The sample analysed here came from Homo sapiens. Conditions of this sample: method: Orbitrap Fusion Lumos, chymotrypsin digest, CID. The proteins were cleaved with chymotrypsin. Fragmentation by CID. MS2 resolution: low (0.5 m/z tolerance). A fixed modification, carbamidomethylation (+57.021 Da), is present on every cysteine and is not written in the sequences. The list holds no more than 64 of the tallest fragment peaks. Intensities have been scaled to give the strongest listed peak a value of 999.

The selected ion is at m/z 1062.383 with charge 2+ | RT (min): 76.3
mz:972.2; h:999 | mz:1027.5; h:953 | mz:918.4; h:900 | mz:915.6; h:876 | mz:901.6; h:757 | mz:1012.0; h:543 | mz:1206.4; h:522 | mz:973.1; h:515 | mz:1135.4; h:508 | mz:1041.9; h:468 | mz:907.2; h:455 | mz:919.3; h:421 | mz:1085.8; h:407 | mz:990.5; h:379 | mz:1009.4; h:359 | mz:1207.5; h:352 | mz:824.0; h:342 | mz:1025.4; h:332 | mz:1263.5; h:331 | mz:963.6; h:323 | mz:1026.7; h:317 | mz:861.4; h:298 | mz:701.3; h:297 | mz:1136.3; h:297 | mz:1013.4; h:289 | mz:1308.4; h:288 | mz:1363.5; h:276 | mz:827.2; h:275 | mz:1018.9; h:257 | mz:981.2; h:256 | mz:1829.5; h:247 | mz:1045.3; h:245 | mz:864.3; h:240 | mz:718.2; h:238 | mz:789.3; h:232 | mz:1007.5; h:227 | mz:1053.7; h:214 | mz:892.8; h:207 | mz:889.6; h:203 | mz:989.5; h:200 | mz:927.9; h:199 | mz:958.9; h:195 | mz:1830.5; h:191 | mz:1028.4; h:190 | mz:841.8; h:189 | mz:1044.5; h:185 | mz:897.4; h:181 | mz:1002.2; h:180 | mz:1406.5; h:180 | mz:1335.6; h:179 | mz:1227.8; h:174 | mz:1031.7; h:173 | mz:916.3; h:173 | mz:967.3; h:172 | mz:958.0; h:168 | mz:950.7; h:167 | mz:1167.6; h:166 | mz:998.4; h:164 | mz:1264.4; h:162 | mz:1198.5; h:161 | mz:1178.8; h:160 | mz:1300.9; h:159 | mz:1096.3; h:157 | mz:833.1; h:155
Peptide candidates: {"QCPDGCAEGCQCDSGFLY": "strong"}
Mods: only the fixed ones
Formula: C84H122N24O33S4
Share of listed intensity explained: 29%
Annotated peaks:
y6	701.3
b6	718.2
b7	789.3
y7	861.4
b8	918.4
b8 13C	919.3
y8	989.5
p-H2O²⁺	1053.7
b10	1135.4
b10 13C	1136.3
y10	1206.4
y10 13C	1207.5
b11	1263.5
b11 13C	1264.4
y11	1335.6
y12	1406.5
b16	1829.5
b16 13C	1830.5